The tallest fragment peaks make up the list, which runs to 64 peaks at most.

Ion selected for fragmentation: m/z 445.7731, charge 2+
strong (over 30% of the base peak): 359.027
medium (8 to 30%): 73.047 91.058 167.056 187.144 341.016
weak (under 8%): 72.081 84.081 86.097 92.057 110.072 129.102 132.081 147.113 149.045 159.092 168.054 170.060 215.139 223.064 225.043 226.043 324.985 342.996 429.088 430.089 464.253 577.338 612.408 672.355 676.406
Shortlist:
1. TLVILM[Oxidation]GK (strong, 90%)
Molecular formula: C40H75N9O11S
Calculated mass: 889.5307 Da
Precursor mass error: +1.1 ppm
Explained intensity: 12%
Cleavages seen: 4 of 7
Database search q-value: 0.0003
Taxon: Nitrososphaera viennensis
Neutral mass: 889.532 Da
Assignments:
  72.081 immonium V
  84.081 immonium K-NH3
  86.097 immonium L/I
  129.102 y1-H2O
  147.113 y1
  187.144 a2
  215.139 b2
  464.253 y4
  577.338 y5
  612.408 y6-CH4SO
  676.406 y6

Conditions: The sample was taken from Nitrososphaera viennensis EN76. The sample: strain: EN76; material: membrane fraction; medium: freshwater medium with ammonium chloride and pyruvate; setting: continuous bioreactor culture; extract: n-dodecyl-beta-D-maltoside solubilised membrane proteins, gel bands. Protein digestion was performed with trypsin. Acquisition was done on Q Exactive HF. Multiply charged fragments may be listed at their singly charged m/z, since the data were charge-deconvoluted.